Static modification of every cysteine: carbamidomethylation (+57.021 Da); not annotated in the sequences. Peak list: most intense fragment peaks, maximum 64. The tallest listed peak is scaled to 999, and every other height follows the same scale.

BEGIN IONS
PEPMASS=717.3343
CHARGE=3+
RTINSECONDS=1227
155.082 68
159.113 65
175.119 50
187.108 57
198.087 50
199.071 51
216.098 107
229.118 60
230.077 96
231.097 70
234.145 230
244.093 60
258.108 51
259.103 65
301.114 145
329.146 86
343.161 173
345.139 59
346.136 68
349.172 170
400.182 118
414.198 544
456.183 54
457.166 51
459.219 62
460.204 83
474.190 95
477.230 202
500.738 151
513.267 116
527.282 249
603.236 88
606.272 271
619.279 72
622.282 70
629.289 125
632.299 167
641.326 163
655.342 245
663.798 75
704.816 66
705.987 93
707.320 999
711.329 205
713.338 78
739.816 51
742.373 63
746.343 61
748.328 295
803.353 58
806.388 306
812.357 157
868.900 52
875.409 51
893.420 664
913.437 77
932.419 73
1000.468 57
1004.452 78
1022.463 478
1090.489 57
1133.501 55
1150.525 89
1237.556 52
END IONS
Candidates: not identified

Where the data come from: Recorded for this sample: material: plasma. Proteolysis: trypsin. Fragmented by HCD.